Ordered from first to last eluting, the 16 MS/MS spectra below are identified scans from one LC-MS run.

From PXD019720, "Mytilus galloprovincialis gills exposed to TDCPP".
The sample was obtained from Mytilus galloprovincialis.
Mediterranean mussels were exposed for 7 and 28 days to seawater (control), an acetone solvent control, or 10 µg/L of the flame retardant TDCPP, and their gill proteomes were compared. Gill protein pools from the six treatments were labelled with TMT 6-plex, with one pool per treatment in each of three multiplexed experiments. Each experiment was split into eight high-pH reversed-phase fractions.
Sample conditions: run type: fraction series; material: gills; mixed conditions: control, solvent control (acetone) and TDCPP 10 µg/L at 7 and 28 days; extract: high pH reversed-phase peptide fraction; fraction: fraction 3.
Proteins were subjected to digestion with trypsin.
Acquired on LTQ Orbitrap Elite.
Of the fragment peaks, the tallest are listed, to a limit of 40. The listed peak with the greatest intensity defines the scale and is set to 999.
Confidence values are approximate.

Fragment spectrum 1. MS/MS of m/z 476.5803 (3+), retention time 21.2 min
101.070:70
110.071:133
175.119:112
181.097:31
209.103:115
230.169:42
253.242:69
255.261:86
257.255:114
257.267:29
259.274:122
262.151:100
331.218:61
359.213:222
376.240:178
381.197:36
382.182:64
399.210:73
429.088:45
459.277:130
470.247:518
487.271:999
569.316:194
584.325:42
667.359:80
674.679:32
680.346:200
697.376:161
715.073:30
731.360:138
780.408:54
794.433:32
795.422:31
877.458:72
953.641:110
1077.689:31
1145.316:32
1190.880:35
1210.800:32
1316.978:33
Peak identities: 175.119: y1 +R | 262.151: y2 +S | 399.210: y3 +H | 470.247: y4 +A | 569.316: y5 +V | 697.376: y6 +Q | 359.213: b1 +[+229.1629]-E | 487.271: b2 +Q | 584.325: b3 +P | 731.360: b4 +M[+15.9949] | 381.197: y3-H2O | 382.182: y3-NH3 | 680.346: y6-NH3 | 780.408: y7-CH4SO | 877.458: y8-CH4SO | 667.359: b4-CH4SO | 795.422: b5-CH4SO | 331.218: a1 | 459.277: a2 | 209.103: internal AH | 101.070: Imm-Q | 110.071: Imm-H | 230.169: cleaved tag
Rank 1: [+229.1629]-EQPM[+15.9949]QVAHSR
Match confidence: 99%
Calculated mass: 1426.7190 Da
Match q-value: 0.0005
Source protein: Tektin (MGAL_10B026084, A0A8B6GHQ1)
Observed mass: 1426.719 Da

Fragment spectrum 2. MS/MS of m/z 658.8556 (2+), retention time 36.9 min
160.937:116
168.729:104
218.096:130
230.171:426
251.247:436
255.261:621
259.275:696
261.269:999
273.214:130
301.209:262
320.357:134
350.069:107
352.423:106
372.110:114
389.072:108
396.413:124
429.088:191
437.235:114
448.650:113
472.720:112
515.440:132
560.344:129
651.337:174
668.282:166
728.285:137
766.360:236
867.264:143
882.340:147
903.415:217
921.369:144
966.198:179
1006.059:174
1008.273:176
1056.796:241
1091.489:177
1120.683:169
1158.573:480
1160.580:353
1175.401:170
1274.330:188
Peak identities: 651.337: y3 +C[+57.0215]DK[+229.1629] | 766.360: y4 +D | 903.415: y5 +H | 301.209: b1 +[+229.1629]-A | 273.214: a1 | 230.171: cleaved tag
Rank 1: [+229.1629]-AIHDC[+57.0215]DK[+229.1629]
Match confidence: 90%
Calculated mass: 1315.6960 Da
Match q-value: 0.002
Source protein: Suppressor of tumorigenicity protein 13 (MGAL_10B089954, A0A8B6DGK3)
Observed mass: 1315.697 Da

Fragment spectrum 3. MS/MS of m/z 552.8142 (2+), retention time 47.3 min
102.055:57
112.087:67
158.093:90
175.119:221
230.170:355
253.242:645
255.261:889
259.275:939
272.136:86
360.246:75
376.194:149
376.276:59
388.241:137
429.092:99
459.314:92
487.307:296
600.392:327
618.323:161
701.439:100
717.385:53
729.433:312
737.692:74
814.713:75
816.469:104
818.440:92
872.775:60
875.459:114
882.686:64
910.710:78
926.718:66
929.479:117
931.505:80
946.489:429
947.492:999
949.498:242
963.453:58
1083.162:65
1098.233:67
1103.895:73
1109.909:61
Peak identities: 175.119: y1 +R | 376.194: y3 +SN | 618.323: y5 +LE | 717.385: y6 +V | 818.440: y7 +T | 388.241: b2 +[+229.1629]-GT | 487.307: b3 +V | 600.392: b4 +L | 729.433: b5 +E | 816.469: b6 +S | 158.093: y1-NH3 | 272.136: y2-NH3 | 360.246: a2 | 459.314: a3 | 701.439: a5 | 102.055: Imm-E | 112.087: Imm-R-NH3 | 230.170: cleaved tag
Rank 1: [+229.1629]-GTVLESNR
Match confidence: 99%
Calculated mass: 1103.6138 Da
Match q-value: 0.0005
Observed mass: 1103.614 Da

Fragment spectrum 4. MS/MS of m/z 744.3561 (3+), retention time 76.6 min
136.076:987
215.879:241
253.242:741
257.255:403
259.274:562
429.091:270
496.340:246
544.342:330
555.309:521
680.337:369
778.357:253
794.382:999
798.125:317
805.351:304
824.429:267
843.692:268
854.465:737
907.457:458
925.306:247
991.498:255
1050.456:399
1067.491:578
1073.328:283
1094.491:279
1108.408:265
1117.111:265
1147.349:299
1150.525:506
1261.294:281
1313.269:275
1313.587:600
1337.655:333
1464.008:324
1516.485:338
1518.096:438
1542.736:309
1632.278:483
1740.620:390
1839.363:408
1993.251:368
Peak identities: 680.337: y5 | 794.382: y6 +N | 907.457: y7 +I | 1067.491: y8 +C[+57.0215] | 854.465: b6 | 1050.456: y8-NH3 | 1150.525: y9-CH4SO | 1313.587: y10-CH4SO | 555.309: b3-NH3 | 544.342: a3 | 136.076: Imm-Y
Rank 1: [+229.1629]-RGEPGQYM[+15.9949]C[+57.0215]INENVYR
Match confidence: 90%
Calculated mass: 2230.0462 Da
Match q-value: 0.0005
Source protein: Uncharacterized protein (MGAL_10B061575, A0A8B6EA84)
Observed mass: 2230.046 Da

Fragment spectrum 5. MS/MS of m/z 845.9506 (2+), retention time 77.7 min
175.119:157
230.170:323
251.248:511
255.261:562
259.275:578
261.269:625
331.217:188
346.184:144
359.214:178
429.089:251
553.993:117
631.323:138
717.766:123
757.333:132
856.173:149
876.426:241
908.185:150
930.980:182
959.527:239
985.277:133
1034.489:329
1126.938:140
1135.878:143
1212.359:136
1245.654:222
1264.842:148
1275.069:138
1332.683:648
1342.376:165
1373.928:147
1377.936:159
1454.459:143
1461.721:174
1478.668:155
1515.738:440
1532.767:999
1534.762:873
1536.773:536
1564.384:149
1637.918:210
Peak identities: 175.119: y1 +R | 346.184: y4 +GGG | 959.527: y11 | 1245.654: y14 +GQT | 1332.683: y15 +S | 359.214: b1 +[+229.1629]-E | 631.323: b4 +SGQ | 876.426: b7 +TGS | 1034.489: b9 +AS | 331.217: a1 | 230.170: cleaved tag
Rank 1: [+229.1629]-ESGQTGSASVVLGGGR
Match confidence: 99%
Calculated mass: 1689.8849 Da
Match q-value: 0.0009
Source protein: Uncharacterized protein (MGAL_10B054671, A0A8B6E647)
Observed mass: 1689.887 Da

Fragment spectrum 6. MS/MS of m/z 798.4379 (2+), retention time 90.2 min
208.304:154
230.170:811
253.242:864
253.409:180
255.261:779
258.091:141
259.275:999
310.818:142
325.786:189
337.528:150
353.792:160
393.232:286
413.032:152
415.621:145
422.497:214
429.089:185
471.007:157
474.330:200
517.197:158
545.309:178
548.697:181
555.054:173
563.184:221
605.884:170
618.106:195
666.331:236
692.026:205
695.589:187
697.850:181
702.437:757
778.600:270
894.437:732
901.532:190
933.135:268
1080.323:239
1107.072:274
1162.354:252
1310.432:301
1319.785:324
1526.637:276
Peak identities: 702.437: y4 | 393.232: b1 +[+229.1629]-Y | 666.331: b4 +GSE | 894.437: b6 +ID | 230.170: cleaved tag
Rank 1: [+229.1629]-YGSEIDPQTK[+229.1629]
Match confidence: 90%
Calculated mass: 1594.8608 Da
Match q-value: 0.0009
Source protein: Ankyrin (MGAL_10B052103, A0A8B6H9A3)
Observed mass: 1594.861 Da

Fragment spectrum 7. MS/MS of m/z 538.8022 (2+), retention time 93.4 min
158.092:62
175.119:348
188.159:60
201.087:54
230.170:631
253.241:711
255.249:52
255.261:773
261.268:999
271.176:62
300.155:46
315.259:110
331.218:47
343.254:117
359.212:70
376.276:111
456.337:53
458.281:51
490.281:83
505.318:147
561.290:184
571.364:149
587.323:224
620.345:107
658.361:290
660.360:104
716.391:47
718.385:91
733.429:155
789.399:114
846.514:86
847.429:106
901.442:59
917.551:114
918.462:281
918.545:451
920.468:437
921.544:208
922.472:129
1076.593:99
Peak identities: 175.119: y1 +R | 716.391: y6 | 561.290: b3 +[+229.1629]-MAE | 660.360: b4 +V | 158.092: y1-NH3 | 1076.593: p | 230.170: cleaved tag
Rank 1: [+229.1629]-MAEVLER
Match confidence: 85%
Calculated mass: 1075.5899 Da
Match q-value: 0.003
Source protein: Dynein heavy chain, axonemal (MGAL_10B063050, A0A8B6DPS1)
Observed mass: 1075.590 Da

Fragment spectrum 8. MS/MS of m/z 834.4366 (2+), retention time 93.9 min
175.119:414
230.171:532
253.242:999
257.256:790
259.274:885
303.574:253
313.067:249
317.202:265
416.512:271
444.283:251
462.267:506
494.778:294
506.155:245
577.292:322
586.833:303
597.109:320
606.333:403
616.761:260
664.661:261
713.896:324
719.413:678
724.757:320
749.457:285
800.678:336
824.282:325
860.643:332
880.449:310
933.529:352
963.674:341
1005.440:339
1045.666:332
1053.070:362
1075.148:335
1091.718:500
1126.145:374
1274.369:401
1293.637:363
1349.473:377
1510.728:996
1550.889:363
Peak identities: 175.119: y1 +R | 462.267: y4 +SLS | 577.292: y5 +D | 317.202: b1 +[+229.1629]-S | 606.333: b4 +TTS | 719.413: b5 +L | 1293.637: b11 | 230.171: cleaved tag
Rank 1: [+229.1629]-STTSLAVSDDSLSR
Match confidence: 99%
Calculated mass: 1666.8576 Da
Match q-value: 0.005
Source protein: Formin-binding protein 1 (MGAL_10B045185, A0A8B6GB63)
Observed mass: 1666.859 Da

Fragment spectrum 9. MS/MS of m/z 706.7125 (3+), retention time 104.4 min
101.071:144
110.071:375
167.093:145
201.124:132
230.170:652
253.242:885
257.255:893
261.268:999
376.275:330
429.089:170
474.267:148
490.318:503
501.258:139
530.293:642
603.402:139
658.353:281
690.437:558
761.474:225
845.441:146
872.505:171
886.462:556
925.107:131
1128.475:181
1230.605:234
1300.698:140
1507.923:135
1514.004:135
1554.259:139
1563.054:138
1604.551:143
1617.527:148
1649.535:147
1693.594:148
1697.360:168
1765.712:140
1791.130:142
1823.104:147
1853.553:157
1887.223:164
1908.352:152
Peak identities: 376.275: y1 +K[+229.1629] | 490.318: y2 +N | 603.402: y3 +I | 690.437: y4 +S | 761.474: y5 +A | 530.293: b2 +[+229.1629]-YH | 658.353: b3 +Q | 886.462: b5 +LD | 872.505: y6-NH3 | 101.071: Imm-Q | 110.071: Imm-H | 230.170: cleaved tag
Rank 1: [+229.1629]-YHQLDIDDQASINK[+229.1629]
Match confidence: 99%
Calculated mass: 2117.1159 Da
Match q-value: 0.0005
Observed mass: 2117.116 Da

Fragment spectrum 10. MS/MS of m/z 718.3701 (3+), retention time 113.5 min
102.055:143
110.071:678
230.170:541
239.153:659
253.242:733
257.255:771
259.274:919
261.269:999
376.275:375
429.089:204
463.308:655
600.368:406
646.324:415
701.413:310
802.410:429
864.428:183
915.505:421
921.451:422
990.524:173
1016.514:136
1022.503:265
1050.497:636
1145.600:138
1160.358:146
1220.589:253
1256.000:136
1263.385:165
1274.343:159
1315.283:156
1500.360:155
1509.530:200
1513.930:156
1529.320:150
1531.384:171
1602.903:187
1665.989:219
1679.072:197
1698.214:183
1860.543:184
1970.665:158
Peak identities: 376.275: y1 +K[+229.1629] | 463.308: y2 +S | 600.368: y3 +H | 701.413: y4 +T | 990.524: y7 +GMT | 646.324: b4 | 864.428: b6 +AF | 921.451: b7 +G | 1050.497: b8 +E | 1220.589: b10 +LG | 1022.503: a8 | 102.055: Imm-E | 110.071: Imm-H | 230.170: cleaved tag
Rank 1: [+229.1629]-AESEAFGELGMTTHSK[+229.1629]
Match confidence: 99%
Calculated mass: 2152.0876 Da
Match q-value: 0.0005
Source protein: Trifunctional enzyme subunit alpha, mitochondrial (MGAL_10B033388, A0A8B6CMG1)
Observed mass: 2152.088 Da

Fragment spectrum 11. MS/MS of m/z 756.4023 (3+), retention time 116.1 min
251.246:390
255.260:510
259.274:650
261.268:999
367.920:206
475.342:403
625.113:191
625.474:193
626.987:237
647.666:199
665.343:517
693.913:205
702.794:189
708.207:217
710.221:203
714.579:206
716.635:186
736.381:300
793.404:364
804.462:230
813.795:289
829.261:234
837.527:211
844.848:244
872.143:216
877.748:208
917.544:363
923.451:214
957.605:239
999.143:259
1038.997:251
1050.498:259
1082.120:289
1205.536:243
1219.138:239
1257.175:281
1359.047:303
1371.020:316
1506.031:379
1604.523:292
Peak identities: 475.342: y2 +VK[+229.1629] | 804.462: y5 +DVD | 917.544: y6 +I | 665.343: b4 | 736.381: b5 +A | 793.404: b6 +G | 1050.498: b8 +EQ
Rank 1: [+229.1629]-AYNSAGEQQATIDVDVK[+229.1629]
Match confidence: 90%
Calculated mass: 2266.1847 Da
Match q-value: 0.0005
Source protein: Hemicentin (MGAL_10B052986, A0A8B6GHQ6)
Observed mass: 2266.185 Da

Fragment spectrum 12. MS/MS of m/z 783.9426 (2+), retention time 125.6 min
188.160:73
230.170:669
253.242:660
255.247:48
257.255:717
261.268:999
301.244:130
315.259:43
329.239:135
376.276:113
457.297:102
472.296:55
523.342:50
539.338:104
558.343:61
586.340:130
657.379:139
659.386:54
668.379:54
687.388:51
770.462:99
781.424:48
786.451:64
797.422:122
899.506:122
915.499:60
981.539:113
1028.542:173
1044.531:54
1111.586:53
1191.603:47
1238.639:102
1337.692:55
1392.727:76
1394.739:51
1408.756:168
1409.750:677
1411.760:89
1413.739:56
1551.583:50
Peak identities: 376.276: y1 +K[+229.1629] | 539.338: y2 +Y | 668.379: y3 +E | 797.422: y4 +E | 981.539: y6 +AL | 1238.639: y8 +QE | 329.239: b1 +[+229.1629]-V | 457.297: b2 +Q | 586.340: b3 +E | 657.379: b4 +A | 770.462: b5 +L | 899.506: b6 +E | 1028.542: b7 +E | 1191.603: b8 +Y | 301.244: a1 | 558.343: a3 | 230.170: cleaved tag
Rank 1: [+229.1629]-VQEALEEYK[+229.1629]
Match confidence: 99%
Calculated mass: 1565.8707 Da
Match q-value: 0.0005
Source protein: Myosin heavy chain (MGAL_10B062845, A0A8B6EPW8)
Observed mass: 1565.871 Da

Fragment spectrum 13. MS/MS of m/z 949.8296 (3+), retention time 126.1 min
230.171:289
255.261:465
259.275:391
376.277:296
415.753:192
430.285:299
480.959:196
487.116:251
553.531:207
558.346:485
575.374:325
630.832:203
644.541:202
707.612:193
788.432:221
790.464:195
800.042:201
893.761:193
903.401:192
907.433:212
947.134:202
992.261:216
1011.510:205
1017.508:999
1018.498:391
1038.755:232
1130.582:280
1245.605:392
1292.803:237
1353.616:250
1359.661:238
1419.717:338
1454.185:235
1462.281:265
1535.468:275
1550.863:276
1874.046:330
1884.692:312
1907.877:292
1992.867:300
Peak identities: 376.277: y1 +K[+229.1629] | 575.374: y3 +QA | 430.285: b2 +[+229.1629]-SI | 558.346: b3 +Q | 788.432: b5 +TE | 1017.508: b7 +ND | 1130.582: b8 +L | 1245.605: b9 +D | 1359.661: b10 +N | 230.171: cleaved tag
Rank 1: [+229.1629]-SIQTENDLDNTQTQLQDVQAK[+229.1629]
Match confidence: 90%
Calculated mass: 2846.4663 Da
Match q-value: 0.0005
Observed mass: 2846.467 Da

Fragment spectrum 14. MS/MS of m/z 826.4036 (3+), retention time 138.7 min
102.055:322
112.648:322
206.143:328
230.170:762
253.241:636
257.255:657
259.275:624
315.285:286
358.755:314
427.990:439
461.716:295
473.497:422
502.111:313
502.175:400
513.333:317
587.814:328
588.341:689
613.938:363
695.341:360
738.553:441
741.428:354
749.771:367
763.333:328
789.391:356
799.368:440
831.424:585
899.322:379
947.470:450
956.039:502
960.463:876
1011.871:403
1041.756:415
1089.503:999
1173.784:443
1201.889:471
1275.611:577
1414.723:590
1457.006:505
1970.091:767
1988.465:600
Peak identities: 789.391: y7 | 947.470: y9 +SA | 1275.611: y12 +QEA | 588.341: b4 | 831.424: b6 +QD | 960.463: b7 +E | 1089.503: b8 +E | 502.175: internal QDEE | 102.055: Imm-E | 230.170: cleaved tag
Rank 1: [+229.1629]-MVGAQDEELQEASAGC[+57.0215]IGNIR
Match confidence: 90%
Calculated mass: 2476.1889 Da
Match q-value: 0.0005
Source protein: U-box domain-containing protein (MGAL_10B000890, A0A8B6HT10)
Observed mass: 2476.189 Da

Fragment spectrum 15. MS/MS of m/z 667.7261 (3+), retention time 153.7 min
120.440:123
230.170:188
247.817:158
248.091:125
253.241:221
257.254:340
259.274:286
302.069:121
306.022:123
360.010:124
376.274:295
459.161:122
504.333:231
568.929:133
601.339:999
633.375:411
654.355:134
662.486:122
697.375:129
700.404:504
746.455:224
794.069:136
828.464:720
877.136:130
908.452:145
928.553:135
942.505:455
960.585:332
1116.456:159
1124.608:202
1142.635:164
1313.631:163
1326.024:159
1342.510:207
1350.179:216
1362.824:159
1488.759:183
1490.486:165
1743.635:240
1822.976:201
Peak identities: 376.274: y1 +K[+229.1629] | 504.333: y2 +Q | 633.375: y3 +E | 746.455: y4 +L | 960.585: y6 +TL | 601.339: b3 +[+229.1629]-ELE | 700.404: b4 +V | 828.464: b5 +Q | 942.505: b6 +N | 1124.608: b8-H2O | 230.170: cleaved tag
Rank 1: [+229.1629]-ELEVQNVTLLEQK[+229.1629]
Match confidence: 99%
Calculated mass: 2000.1560 Da
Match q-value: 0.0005
Observed mass: 2000.156 Da

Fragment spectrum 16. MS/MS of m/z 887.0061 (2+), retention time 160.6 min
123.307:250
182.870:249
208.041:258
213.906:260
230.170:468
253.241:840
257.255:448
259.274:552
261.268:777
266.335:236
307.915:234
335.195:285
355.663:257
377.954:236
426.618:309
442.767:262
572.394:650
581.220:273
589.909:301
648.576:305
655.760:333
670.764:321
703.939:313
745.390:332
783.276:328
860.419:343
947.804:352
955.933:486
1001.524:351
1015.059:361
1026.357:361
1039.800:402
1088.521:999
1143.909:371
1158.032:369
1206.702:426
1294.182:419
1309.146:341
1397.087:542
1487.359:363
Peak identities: 572.394: y3 +PVK[+229.1629] | 745.390: b5 | 860.419: b6 +D | 1088.521: b8 +LD | 230.170: cleaved tag
Rank 1: [+229.1629]-ESALDDLDLPVK[+229.1629]
Match confidence: 90%
Calculated mass: 1771.9973 Da
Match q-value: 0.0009
Observed mass: 1771.998 Da